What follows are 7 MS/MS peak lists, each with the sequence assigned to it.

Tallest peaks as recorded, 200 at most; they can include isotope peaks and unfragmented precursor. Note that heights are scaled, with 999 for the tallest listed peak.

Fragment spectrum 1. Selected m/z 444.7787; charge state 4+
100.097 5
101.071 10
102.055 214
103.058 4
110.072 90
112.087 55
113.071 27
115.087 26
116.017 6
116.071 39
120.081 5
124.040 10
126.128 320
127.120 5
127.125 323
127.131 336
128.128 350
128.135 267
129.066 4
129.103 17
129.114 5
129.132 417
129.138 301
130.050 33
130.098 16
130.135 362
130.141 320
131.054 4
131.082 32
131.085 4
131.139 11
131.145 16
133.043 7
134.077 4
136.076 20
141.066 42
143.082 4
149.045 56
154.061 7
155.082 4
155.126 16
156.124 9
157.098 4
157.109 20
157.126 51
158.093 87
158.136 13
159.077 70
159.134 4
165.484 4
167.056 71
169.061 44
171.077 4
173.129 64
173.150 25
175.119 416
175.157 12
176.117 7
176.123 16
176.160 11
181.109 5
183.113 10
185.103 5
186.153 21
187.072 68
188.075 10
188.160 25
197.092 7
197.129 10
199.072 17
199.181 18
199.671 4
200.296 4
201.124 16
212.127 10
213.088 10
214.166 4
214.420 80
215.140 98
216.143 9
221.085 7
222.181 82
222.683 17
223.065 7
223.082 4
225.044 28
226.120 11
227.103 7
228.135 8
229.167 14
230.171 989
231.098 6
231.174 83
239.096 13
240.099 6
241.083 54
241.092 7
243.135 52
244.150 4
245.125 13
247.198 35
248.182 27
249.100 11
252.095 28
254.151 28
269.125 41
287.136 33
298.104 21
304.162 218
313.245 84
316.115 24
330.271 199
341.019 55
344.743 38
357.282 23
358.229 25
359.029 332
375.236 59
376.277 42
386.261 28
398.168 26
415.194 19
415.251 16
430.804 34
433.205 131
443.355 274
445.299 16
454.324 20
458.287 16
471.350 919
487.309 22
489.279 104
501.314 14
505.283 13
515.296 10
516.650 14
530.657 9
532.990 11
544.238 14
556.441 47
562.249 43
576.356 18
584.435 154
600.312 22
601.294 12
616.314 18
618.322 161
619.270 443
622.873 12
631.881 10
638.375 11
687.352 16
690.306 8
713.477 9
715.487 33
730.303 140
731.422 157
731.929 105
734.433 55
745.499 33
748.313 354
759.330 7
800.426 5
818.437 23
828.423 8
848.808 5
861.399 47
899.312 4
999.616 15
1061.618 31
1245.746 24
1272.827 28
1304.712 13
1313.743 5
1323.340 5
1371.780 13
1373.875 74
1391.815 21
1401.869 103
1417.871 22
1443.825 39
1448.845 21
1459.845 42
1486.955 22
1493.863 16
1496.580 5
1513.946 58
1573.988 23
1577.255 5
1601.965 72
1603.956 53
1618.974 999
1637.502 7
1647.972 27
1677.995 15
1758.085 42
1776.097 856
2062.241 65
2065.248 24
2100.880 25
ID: (+229.16)-QK(+229.16)AEK(+229.16)ELSR
ID confidence: very likely
Assigned peaks: 101.071 is immonium Q | 102.055 is immonium E | 103.058 is immonium E 13C | 112.087 is immonium R-NH3 | 126.128 is tag reporter | 127.120 is tag reporter | 127.125 is tag reporter | 127.131 is tag reporter | 128.128 is tag reporter | 128.135 is tag reporter | 129.114 is immonium R | 129.132 is tag reporter | 129.138 is tag reporter | 130.135 is tag reporter | 130.141 is tag reporter | 131.139 is tag reporter | 131.145 is tag reporter | 157.109 is y1-H2O | 158.093 is y1-NH3 | 175.119 is y1 | 176.123 is y1 13C | 230.171 is cleaved tag | 231.174 is cleaved tag 13C | 245.125 is y2-NH3 | 358.229 is b1 | 375.236 is y3 | 458.287 is b4²⁺ | 715.487 is b2 | 1061.618 is y7 | 1272.827 is b5 | 1373.875 is a6 | 1401.869 is b6 | 1776.097 is parent

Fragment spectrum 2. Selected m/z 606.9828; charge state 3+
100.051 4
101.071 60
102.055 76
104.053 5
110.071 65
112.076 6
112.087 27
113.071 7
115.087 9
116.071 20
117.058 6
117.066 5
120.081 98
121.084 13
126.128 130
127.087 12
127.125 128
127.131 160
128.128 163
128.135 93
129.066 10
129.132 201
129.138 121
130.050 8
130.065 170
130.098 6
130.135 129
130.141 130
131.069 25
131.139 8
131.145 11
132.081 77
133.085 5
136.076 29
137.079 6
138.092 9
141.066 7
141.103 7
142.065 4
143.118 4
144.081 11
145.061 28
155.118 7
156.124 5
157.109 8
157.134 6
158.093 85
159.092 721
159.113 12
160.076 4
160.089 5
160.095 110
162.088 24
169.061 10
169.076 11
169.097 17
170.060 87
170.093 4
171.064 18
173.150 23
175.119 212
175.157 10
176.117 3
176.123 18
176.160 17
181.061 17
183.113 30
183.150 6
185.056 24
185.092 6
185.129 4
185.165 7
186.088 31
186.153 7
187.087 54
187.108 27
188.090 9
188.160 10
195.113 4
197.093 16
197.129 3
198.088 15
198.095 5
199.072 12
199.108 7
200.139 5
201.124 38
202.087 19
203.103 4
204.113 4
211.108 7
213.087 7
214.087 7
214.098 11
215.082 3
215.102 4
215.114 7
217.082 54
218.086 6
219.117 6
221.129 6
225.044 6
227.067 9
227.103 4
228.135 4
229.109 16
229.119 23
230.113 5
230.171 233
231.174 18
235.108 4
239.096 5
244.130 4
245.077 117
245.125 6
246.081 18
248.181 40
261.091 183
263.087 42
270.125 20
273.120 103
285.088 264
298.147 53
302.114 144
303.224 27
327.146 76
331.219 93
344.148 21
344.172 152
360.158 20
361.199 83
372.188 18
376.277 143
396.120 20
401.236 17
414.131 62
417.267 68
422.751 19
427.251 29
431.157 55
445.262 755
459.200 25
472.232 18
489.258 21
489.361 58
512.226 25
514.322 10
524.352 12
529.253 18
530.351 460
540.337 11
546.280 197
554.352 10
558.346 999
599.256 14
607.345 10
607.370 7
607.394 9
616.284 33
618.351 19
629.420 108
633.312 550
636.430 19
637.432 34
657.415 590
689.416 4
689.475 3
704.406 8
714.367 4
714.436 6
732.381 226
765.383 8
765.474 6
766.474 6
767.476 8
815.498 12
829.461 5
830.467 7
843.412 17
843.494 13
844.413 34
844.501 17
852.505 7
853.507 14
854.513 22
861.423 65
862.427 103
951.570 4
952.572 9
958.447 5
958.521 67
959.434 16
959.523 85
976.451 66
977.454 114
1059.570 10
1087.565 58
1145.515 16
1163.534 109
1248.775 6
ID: (+229.16)-TNLVWDEVSGQWR
ID confidence: near certain
Assigned peaks: 101.071 is immonium Q | 102.055 is immonium E | 112.087 is immonium R-NH3 | 117.066 is internal SG-CO | 126.128 is tag reporter | 127.125 is tag reporter | 127.131 is tag reporter | 128.128 is tag reporter | 128.135 is tag reporter | 129.132 is tag reporter | 129.138 is tag reporter | 130.135 is tag reporter | 130.141 is tag reporter | 131.139 is tag reporter | 131.145 is tag reporter | 145.061 is internal SG | 157.109 is y1-H2O | 158.093 is y1-NH3 | 159.092 is immonium W | 159.113 is internal VS-CO | 169.097 is internal VS-H2O | 175.119 is y1 | 176.123 is y1 13C | 186.088 is internal GQ | 187.108 is internal VS | 200.139 is internal NL-CO | 201.124 is internal EV-CO | 211.108 is internal EV-H2O | 217.082 is internal DE-CO | 218.086 is internal DE-CO 13C | 227.067 is internal DE-H2O | 228.135 is internal NL | 229.119 is internal EV | 230.171 is cleaved tag | 231.174 is cleaved tag 13C | 244.130 is internal VSG | 245.077 is internal DE | 246.081 is internal DE 13C | 273.120 is internal SGQ | 302.114 is internal WD | 303.224 is a1 | 331.219 is b1 | 344.148 is internal DEV | 344.172 is y2-NH3 | 361.199 is y2 | 372.188 is internal VSGQ | 417.267 is a2 | 427.251 is b2-H2O | 431.157 is internal WDE | 445.262 is b2 | 459.200 is internal SGQW | 472.232 is y3-NH3 | 489.258 is y3 | 529.253 is y4-NH3 | 530.351 is a3 | 540.337 is b3-H2O | 546.280 is y4 | 558.346 is b3 | 616.284 is y5-NH3 | 629.420 is a4 | 633.312 is y5 | 657.415 is b4 | 714.367 is y6-H2O | 732.381 is y6 | 815.498 is a5 | 843.412 is y7-H2O | 843.494 is b5 | 861.423 is y7 | 958.447 is y8-H2O | 958.521 is b6 | 976.451 is y8 | 1059.570 is a7 | 1087.565 is b7

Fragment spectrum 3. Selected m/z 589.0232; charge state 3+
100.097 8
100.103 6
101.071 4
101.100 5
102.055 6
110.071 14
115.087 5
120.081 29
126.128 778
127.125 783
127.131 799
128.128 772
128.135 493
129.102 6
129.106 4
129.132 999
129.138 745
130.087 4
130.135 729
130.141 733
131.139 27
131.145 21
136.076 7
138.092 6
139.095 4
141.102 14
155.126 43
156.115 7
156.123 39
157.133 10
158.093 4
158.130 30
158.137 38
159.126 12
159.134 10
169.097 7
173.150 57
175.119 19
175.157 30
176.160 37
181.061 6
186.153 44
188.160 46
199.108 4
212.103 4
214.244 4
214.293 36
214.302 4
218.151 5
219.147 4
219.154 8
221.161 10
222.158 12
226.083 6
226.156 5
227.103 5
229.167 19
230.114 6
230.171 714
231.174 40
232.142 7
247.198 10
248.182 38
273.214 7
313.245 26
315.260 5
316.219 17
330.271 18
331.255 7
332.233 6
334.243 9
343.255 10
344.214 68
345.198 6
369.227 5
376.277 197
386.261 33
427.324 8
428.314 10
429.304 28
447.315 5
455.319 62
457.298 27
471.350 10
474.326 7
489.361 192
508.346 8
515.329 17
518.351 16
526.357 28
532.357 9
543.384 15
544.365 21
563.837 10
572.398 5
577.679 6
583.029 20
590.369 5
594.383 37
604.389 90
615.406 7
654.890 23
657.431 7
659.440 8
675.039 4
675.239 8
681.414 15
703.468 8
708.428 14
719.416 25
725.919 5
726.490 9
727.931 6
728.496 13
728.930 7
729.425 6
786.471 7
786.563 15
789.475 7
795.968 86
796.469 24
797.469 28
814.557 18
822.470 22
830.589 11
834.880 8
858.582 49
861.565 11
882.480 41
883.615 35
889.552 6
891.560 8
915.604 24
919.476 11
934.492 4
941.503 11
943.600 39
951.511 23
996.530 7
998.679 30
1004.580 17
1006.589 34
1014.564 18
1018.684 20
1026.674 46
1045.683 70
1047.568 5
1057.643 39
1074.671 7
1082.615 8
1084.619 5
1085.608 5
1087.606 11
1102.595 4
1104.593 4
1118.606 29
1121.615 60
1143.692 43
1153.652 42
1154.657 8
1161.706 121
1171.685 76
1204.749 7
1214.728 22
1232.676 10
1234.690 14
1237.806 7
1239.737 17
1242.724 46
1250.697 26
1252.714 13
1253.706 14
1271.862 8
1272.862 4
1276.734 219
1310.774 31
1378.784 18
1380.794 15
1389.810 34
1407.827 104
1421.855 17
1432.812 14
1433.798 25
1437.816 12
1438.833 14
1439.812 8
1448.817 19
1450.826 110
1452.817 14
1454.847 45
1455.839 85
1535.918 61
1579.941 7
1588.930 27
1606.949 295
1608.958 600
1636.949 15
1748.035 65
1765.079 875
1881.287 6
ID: (+229.16)-NIK(+229.16)ENNAFK(+229.16)
ID confidence: very likely
Assigned peaks: 102.055 is immonium E | 120.081 is immonium F | 126.128 is tag reporter | 127.125 is tag reporter | 127.131 is tag reporter | 128.128 is tag reporter | 128.135 is tag reporter | 129.132 is tag reporter | 129.138 is tag reporter | 130.135 is tag reporter | 130.141 is tag reporter | 131.139 is tag reporter | 131.145 is tag reporter | 230.171 is cleaved tag | 231.174 is cleaved tag 13C | 316.219 is a1 | 344.214 is b1 | 376.277 is y1 | 429.304 is a2 | 457.298 is b2 | 594.383 is y3 | 654.890 is y7²⁺ | 708.428 is y4 | 786.563 is a3 | 814.557 is b3 | 822.470 is y5 | 915.604 is a4 | 934.492 is y6-NH3 | 943.600 is b4 | 951.511 is y6 | 1057.643 is b5 | 1143.692 is a6 | 1171.685 is b6 | 1214.728 is a7 | 1242.724 is b7 | 1421.855 is y8

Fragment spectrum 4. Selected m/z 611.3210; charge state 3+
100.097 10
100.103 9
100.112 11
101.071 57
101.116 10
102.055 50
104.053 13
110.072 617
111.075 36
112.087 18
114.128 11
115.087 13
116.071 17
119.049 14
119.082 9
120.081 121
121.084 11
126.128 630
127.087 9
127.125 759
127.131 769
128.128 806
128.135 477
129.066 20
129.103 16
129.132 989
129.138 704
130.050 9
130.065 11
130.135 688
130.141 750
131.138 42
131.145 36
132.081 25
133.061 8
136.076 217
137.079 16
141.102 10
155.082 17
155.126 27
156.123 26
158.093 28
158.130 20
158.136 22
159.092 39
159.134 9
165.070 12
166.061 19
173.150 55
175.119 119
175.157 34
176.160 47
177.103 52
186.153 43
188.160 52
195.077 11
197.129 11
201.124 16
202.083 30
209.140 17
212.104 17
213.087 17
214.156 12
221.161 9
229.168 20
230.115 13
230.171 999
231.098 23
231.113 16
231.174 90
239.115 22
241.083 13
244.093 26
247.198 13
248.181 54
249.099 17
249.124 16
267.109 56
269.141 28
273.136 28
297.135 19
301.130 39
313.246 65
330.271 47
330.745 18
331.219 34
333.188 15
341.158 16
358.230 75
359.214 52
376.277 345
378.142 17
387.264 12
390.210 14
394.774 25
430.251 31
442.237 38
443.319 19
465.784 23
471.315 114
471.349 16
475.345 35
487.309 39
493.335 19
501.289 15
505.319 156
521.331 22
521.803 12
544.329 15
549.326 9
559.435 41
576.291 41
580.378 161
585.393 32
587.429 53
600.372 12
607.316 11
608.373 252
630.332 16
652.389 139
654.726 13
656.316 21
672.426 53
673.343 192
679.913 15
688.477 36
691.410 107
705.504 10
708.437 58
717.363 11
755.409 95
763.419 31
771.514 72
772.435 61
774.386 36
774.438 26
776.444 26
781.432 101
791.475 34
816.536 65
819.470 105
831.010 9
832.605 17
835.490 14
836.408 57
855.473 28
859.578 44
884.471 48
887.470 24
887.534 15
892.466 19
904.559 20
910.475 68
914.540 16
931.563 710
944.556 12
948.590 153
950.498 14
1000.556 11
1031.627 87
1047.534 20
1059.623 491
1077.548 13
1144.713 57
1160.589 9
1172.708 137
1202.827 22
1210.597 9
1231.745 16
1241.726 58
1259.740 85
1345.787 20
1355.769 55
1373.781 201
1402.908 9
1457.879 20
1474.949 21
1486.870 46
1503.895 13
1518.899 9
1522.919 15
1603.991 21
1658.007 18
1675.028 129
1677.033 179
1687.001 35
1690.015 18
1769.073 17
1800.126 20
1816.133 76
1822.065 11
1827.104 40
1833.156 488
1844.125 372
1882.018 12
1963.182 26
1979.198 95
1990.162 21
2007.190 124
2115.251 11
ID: (+229.16)-QLHM(+15.99)QLYPGWSAR
ID confidence: near certain
Assigned peaks: 101.071 is immonium Q | 104.053 is immonium M | 110.072 is immonium H | 111.075 is immonium H 13C | 112.087 is immonium R-NH3 | 126.128 is tag reporter | 127.125 is tag reporter | 127.131 is tag reporter | 128.128 is tag reporter | 128.135 is tag reporter | 129.132 is tag reporter | 129.138 is tag reporter | 130.135 is tag reporter | 130.141 is tag reporter | 131.138 is tag reporter | 131.145 is tag reporter | 136.076 is immonium Y | 137.079 is immonium Y 13C | 158.093 is y1-NH3 | 159.092 is immonium W | 175.119 is y1 | 230.171 is cleaved tag | 231.174 is cleaved tag 13C | 333.188 is y3 | 358.230 is b1 | 442.237 is b5²⁺ | 443.319 is a2 | 471.315 is b2 | 576.291 is y5 | 580.378 is a3 | 608.373 is b3 | 656.316 is y6-NH3 | 673.343 is y6 | 691.410 is b4-CH4SO | 755.409 is b4 | 819.470 is b5-CH4SO | 836.408 is y7 | 1077.548 is y9 | 1160.589 is y10-CH4SO

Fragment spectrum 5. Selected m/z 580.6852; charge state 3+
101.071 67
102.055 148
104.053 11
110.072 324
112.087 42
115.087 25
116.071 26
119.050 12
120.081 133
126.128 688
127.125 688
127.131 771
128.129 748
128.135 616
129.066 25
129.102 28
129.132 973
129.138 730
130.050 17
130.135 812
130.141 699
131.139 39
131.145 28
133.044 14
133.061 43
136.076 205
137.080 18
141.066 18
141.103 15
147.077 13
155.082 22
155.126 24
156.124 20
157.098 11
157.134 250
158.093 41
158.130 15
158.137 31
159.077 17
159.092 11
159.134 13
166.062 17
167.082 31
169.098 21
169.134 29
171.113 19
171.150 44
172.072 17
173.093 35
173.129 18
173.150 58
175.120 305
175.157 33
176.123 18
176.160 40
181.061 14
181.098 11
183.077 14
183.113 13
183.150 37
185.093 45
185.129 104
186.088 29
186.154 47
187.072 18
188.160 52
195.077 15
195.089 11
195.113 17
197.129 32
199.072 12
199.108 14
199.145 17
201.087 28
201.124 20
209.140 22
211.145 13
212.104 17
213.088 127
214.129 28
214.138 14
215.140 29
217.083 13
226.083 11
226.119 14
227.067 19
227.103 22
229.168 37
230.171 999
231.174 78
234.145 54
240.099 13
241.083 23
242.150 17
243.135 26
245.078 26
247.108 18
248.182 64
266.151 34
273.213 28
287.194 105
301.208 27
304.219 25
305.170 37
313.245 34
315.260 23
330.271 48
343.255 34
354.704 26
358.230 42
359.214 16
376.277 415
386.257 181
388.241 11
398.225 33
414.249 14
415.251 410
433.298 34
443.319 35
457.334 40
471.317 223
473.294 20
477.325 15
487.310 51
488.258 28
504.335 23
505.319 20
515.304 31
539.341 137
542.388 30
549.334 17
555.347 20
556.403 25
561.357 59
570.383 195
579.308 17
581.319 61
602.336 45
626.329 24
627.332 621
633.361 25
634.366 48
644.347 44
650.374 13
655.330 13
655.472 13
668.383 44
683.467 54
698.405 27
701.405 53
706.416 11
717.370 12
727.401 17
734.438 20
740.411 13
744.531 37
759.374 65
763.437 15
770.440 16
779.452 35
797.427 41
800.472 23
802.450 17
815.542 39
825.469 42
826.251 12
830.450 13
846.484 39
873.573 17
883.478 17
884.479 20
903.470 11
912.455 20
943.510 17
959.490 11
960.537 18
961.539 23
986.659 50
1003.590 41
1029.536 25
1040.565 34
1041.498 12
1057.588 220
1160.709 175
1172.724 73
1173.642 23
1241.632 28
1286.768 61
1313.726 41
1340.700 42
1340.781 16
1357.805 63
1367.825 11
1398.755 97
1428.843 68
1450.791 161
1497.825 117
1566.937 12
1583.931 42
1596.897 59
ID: (+229.16)-AGLVIPPEK(+229.16)SDR
ID confidence: very likely
Assigned peaks: 102.055 is immonium E | 112.087 is immonium R-NH3 | 126.128 is tag reporter | 127.125 is tag reporter | 127.131 is tag reporter | 128.129 is tag reporter | 128.135 is tag reporter | 129.132 is tag reporter | 129.138 is tag reporter | 130.135 is tag reporter | 130.141 is tag reporter | 131.139 is tag reporter | 131.145 is tag reporter | 158.093 is y1-NH3 | 175.120 is y1 | 176.123 is y1 13C | 230.171 is cleaved tag | 231.174 is cleaved tag 13C | 273.213 is a1 | 301.208 is b1 | 358.230 is b2 | 443.319 is a3 | 471.317 is b3 | 542.388 is a4 | 570.383 is b4 | 655.472 is a5 | 683.467 is b5 | 734.438 is y4 | 943.510 is y6-NH3 | 960.537 is y6 | 1040.565 is y7-NH3 | 1057.588 is y7

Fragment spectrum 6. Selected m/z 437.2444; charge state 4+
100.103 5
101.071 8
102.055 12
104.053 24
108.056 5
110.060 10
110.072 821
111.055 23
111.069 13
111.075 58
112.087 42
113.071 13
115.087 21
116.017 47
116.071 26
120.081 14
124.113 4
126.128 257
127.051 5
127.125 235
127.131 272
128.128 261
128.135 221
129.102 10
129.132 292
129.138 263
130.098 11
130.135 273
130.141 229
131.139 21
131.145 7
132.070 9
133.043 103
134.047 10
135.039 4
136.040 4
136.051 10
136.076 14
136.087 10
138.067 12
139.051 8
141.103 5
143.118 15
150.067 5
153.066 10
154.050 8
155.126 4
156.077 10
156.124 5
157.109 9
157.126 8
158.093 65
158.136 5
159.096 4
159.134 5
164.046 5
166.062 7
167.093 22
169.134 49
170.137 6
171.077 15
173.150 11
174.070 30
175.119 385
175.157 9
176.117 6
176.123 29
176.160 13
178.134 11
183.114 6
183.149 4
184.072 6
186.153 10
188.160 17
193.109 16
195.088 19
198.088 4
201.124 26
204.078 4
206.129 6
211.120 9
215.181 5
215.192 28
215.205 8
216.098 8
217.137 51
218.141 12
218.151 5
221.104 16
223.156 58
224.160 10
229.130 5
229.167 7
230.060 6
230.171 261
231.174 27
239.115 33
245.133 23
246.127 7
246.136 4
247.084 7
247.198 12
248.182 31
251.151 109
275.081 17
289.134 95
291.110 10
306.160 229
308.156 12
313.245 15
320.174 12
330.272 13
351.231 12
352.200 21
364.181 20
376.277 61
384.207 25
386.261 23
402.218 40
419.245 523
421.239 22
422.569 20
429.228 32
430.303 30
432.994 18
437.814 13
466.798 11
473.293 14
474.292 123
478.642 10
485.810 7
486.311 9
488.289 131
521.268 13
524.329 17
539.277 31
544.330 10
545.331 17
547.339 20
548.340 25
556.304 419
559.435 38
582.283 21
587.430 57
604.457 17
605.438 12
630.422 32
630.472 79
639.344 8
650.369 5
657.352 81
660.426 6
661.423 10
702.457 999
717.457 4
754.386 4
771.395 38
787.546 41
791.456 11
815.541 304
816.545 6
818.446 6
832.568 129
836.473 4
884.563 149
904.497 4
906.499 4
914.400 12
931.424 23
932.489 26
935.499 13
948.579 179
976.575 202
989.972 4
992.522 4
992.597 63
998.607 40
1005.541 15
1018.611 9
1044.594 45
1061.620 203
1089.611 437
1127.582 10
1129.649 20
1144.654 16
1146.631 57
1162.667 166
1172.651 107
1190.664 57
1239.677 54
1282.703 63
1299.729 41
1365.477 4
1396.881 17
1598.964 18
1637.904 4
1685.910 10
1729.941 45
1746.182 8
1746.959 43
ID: (+229.16)-K(+229.16)DLC(+57.02)NTHLMR
ID confidence: near certain
Assigned peaks: 104.053 is immonium M | 110.072 is immonium H | 111.075 is immonium H 13C | 112.087 is immonium R-NH3 | 126.128 is tag reporter | 127.125 is tag reporter | 127.131 is tag reporter | 128.128 is tag reporter | 128.135 is tag reporter | 129.132 is tag reporter | 129.138 is tag reporter | 130.135 is tag reporter | 130.141 is tag reporter | 131.139 is tag reporter | 131.145 is tag reporter | 133.043 is immonium C(cam) | 134.047 is immonium C(cam) 13C | 157.109 is y1-H2O | 158.093 is y1-NH3 | 159.096 is y1-NH3 13C | 175.119 is y1 | 176.123 is y1 13C | 198.088 is internal NT-H2O | 211.120 is internal TH-CO | 216.098 is internal NT | 217.137 is internal LM-CO | 218.141 is internal LM-CO 13C | 221.104 is internal TH-H2O | 223.156 is internal HL-CO | 224.160 is internal HL-CO 13C | 230.171 is cleaved tag | 231.174 is cleaved tag 13C | 239.115 is internal TH | 245.133 is internal LM | 246.136 is internal LM 13C | 251.151 is internal HL | 275.081 is internal C(+57.02)N | 289.134 is y2-NH3 | 306.160 is y2 | 320.174 is y5-H2O²⁺ | 352.200 is internal THL | 402.218 is y3-NH3 | 419.245 is y3 | 432.994 is parent-NH3⁴⁺ | 488.289 is b4²⁺ | 539.277 is y4-NH3 | 556.304 is y4 | 559.435 is a1 | 587.430 is b1 | 639.344 is y5-H2O | 657.352 is y5 | 702.457 is b2 | 771.395 is y6 | 787.546 is a3 | 815.541 is b3 | 816.545 is b3 13C | 914.400 is y7-NH3 | 931.424 is y7 | 1061.620 is a5 | 1089.611 is b5 | 1162.667 is a6 | 1172.651 is b6-H2O | 1190.664 is b6

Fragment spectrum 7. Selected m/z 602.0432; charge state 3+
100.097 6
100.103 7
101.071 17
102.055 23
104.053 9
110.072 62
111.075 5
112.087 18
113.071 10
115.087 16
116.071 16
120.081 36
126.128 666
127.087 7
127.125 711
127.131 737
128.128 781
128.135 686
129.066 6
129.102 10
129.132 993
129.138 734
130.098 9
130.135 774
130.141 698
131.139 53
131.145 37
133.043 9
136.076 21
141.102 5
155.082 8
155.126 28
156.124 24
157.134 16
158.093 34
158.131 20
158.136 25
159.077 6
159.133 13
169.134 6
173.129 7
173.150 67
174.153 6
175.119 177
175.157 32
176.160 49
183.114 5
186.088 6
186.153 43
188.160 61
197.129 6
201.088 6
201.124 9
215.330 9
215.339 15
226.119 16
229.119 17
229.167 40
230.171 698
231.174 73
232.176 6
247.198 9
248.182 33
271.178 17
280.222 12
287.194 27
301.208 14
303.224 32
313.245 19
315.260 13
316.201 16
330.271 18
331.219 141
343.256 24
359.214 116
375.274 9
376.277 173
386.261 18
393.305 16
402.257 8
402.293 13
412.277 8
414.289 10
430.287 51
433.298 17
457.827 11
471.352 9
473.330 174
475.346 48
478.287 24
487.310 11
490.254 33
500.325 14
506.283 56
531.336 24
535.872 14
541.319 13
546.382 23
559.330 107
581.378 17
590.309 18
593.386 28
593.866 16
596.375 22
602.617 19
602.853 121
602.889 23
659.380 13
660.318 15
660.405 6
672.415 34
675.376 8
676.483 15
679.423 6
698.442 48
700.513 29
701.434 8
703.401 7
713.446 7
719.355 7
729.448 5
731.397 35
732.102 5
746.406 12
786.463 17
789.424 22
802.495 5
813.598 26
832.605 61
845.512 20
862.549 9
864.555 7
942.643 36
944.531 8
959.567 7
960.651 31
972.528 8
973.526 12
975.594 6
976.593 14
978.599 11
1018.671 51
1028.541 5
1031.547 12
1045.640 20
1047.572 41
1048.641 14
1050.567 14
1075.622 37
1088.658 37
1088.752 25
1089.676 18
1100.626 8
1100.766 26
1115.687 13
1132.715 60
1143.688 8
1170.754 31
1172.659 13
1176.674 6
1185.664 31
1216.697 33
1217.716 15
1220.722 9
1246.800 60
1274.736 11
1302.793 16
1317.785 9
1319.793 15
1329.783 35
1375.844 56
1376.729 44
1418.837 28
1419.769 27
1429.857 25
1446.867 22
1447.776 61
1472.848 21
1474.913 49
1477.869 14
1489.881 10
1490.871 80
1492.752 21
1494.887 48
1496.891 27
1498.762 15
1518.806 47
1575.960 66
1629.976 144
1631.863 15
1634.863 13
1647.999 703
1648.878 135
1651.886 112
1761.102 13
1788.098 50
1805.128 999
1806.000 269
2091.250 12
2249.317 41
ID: (+229.16)-TVEINGEK(+229.16)VK(+229.16)
ID confidence: very likely
Assigned peaks: 102.055 is immonium E | 126.128 is tag reporter | 127.125 is tag reporter | 127.131 is tag reporter | 128.128 is tag reporter | 128.135 is tag reporter | 129.132 is tag reporter | 129.138 is tag reporter | 130.135 is tag reporter | 130.141 is tag reporter | 131.139 is tag reporter | 131.145 is tag reporter | 230.171 is cleaved tag | 231.174 is cleaved tag 13C | 232.176 is cleaved tag 13C2 | 303.224 is a1 | 331.219 is b1 | 376.277 is y1 | 402.293 is a2 | 412.277 is b2-H2O | 430.287 is b2 | 475.346 is y2 | 531.336 is a3 | 541.319 is b3-H2O | 559.330 is b3 | 596.375 is parent-NH3³⁺ | 672.415 is b4 | 786.463 is b5 | 832.605 is y3 | 944.531 is a7 | 972.528 is b7 | 1018.671 is y5 | 1115.687 is y6-NH3 | 1132.715 is y6 | 1329.783 is b8

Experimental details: The sample was sourced from Homo sapiens. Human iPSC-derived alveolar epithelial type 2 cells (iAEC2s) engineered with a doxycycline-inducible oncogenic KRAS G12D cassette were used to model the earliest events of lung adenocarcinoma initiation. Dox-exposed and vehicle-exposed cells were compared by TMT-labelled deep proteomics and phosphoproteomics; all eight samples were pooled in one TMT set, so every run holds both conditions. Enzyme used for proteolysis: trypsin. Measured on Q Exactive HF-X. Note that fragments of known charge are reported as if singly charged.